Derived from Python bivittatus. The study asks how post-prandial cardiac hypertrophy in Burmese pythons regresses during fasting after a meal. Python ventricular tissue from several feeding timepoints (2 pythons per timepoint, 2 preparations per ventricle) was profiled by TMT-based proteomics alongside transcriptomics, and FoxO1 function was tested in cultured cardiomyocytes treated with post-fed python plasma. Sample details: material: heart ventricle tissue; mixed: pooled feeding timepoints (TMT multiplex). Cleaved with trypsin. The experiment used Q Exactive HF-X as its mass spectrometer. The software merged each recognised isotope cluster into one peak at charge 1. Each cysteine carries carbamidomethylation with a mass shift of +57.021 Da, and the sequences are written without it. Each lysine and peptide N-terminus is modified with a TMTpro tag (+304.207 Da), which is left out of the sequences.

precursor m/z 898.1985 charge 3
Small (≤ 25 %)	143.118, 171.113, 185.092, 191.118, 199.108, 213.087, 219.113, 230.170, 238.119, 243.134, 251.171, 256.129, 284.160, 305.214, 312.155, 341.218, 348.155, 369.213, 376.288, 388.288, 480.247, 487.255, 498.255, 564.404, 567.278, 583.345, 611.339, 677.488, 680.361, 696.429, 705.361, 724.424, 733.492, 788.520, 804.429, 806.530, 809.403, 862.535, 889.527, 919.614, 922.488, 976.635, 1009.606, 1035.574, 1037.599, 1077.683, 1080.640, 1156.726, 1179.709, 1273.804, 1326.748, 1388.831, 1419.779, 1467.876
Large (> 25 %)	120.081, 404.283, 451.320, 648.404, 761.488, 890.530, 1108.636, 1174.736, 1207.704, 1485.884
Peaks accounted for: {"imm(F)": 120.081, "internal AV-CO": 143.118, "internal AV": 171.113, "internal PD-CO": 185.092, "internal FA-CO": 191.118, "internal PT": 199.108, "internal PD": 213.087, "internal FA": 219.113, "internal PTG-H2O": 238.119, "internal LE": 243.134, "internal PTG": 256.129, "intact tag": 305.214, "internal VPD": 312.155, "internal EFA": 348.155, "internal PTGI": 369.213, "a1": 376.288, "b1": 404.283, "y1": 451.320, "internal PFLE": 487.255, "internal PTGIE": 498.255, "y2": 564.404, "internal PDVPTG": 567.278, "internal PTGIEL": 611.339, "b3": 648.404, "y3": 677.488, "internal PFLEFA": 705.361, "a4": 733.492, "b4": 761.488, "y4-H2O": 788.520, "y4": 806.530, "a5": 862.535, "b5": 890.530, "y5": 919.614, "y6": 976.635, "a6": 1009.606, "b6": 1037.599, "y7": 1077.683, "a7": 1080.640, "b7": 1108.636, "y8-H2O": 1156.726, "y8": 1174.736, "a8": 1179.709, "b8": 1207.704, "y9": 1273.804, "y10": 1388.831, "b10": 1419.779, "y11-H2O": 1467.876, "y11": 1485.884}
Ranked matches: {"VPFLEFAVPDVPTGIELLK": 0.99}
Modifications: only the fixed ones | Calculated mass: 2691.5748 Da | Precursor error: -0.4 ppm | Cleavages seen: 17 of 18 | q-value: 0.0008 | Measured neutral mass: 2691.574 Da